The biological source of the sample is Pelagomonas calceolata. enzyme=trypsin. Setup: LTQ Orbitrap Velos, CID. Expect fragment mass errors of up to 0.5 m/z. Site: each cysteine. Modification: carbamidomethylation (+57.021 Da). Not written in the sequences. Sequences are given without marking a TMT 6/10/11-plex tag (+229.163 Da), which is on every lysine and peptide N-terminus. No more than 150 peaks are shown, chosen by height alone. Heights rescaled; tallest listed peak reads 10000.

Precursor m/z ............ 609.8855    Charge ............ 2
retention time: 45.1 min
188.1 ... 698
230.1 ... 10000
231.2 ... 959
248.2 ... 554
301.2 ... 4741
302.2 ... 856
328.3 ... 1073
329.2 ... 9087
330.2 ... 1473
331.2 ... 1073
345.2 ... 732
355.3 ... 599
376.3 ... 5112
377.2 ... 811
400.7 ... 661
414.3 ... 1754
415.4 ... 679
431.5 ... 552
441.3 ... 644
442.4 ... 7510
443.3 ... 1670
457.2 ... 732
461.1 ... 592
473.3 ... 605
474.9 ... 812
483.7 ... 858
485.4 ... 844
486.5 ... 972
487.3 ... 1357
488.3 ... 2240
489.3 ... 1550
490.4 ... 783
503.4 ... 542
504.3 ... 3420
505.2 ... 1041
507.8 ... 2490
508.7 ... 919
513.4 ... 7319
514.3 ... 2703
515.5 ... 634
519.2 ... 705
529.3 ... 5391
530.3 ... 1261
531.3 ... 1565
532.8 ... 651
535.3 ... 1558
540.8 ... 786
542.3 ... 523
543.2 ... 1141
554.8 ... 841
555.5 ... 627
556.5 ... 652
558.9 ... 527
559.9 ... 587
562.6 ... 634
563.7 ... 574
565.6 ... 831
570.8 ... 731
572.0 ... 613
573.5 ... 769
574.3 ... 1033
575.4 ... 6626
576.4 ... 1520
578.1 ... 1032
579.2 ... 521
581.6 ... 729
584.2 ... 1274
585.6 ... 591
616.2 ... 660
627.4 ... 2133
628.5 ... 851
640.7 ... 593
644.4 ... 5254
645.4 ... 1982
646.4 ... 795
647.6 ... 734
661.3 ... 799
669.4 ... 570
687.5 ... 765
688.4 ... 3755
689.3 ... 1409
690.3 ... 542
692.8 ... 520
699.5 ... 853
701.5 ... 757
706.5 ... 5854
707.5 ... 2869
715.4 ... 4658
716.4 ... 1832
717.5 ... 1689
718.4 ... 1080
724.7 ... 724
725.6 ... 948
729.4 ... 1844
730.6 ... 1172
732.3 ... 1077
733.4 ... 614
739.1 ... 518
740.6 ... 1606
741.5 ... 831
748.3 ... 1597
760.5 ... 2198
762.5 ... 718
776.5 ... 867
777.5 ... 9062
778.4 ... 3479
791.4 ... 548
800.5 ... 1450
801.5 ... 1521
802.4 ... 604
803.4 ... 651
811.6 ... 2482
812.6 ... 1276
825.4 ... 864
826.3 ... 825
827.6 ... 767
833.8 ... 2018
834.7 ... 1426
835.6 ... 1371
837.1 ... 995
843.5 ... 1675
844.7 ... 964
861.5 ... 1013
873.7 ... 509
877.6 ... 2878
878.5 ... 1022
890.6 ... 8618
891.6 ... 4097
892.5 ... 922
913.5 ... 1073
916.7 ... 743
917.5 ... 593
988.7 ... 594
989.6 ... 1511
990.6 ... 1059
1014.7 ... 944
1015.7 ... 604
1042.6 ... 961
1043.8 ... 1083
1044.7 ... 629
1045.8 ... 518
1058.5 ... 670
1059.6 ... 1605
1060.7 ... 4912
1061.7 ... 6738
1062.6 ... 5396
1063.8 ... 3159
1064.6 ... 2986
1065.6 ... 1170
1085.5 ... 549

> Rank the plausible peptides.
VIAMAQK, high

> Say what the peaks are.
m/z 376.3: y1
m/z 504.3: y2
m/z 575.4: y3
m/z 706.5: y4
m/z 777.5: y5
m/z 890.6: y6
m/z 329.2: b1
m/z 442.4: b2
m/z 513.4: b3
m/z 644.4: b4
m/z 715.4: b5
m/z 843.5: b6
m/z 487.3: y2-NH3
m/z 760.5: y5-NH3
m/z 301.2: a1
m/z 414.3: a2
m/z 485.4: a3
m/z 687.5: a5
m/z 377.2: y1 isotope
m/z 443.3: b2 isotope
m/z 505.2: y2 isotope
m/z 514.3: b3 isotope
m/z 576.4: y3 isotope
m/z 645.4: b4 isotope
m/z 707.5: y4 isotope
m/z 716.4: b5 isotope
m/z 778.4: y5 isotope
m/z 891.6: y6 isotope

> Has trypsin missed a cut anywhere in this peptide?
Count: 0.

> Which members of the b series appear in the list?
b1, b2, b3, b4, b5 and b6.

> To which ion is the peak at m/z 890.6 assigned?
The ion y6 gives the peak at m/z 890.6; it corresponds to the last 6 residues (IAMAQK), charge 1+.

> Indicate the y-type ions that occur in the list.
y1, y2, y3, y4, y5 and y6.